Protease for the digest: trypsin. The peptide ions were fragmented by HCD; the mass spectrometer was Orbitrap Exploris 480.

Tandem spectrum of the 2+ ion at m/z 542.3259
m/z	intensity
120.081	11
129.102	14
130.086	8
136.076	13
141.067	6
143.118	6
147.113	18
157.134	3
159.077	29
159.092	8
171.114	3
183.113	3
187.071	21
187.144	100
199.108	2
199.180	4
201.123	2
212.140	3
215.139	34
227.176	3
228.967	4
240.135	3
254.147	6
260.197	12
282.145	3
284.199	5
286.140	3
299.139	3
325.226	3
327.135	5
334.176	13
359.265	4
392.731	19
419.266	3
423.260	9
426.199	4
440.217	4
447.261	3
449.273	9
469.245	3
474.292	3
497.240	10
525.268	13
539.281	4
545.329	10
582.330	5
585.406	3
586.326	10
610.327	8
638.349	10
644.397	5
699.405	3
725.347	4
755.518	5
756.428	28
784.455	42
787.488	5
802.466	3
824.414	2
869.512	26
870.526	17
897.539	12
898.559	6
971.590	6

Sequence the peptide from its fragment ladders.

Charge 2+ and m/z 542.3259 put the neutral mass of the precursor at 1082.637 Da.

Reading from the C-terminal end, the y series starts at water plus a proton (19.018):
y1 147.113: +128.095 = K
y2 260.197: +113.084 = L/I
y3 423.260: +163.063 = Y
y4 586.326: +163.066 = Y
y5 699.405: +113.079 = L/I
y6 756.428: +57.023 = G
y7 869.512: +113.084 = L/I
Gap between the last y ion and the whole peptide (MH+): 214.13 = a gap, perhaps L/I + T

So far the sequence reads [214.13]LGLYYLK, with masses in place of the unread parts. L is written for L/I.

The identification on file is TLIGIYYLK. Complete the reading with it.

The gap of 214.13 is TL, calculated 214.132.
Its calculated mass is 1082.638 Da, and the precursor gives 1082.637.

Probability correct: 99%
Peak identities: 129.10 [y(1)-H2O] | 130.09 [y(1)-NH3] | 136.08 [Y immonium] | 143.12 [internal IG-CO] | 147.11 [y(1)] | 171.11 [internal IG] | 187.14 [a(2)] | 199.18 [internal LI-CO] | 215.14 [b(2)] | 227.18 [internal LI] | 260.20 [y(2)] | 284.20 [internal LIG] | 299.14 [internal YY-CO] | 327.14 [internal YY] | 334.18 [internal GIY] | 423.26 [y(3)] | 440.22 [internal IYY] | 447.26 [internal IGIY] | 497.24 [internal GIYY] | 586.33 [y(4)] | 699.41 [y(5)] | 756.43 [y(6)] | 869.51 [y(7)]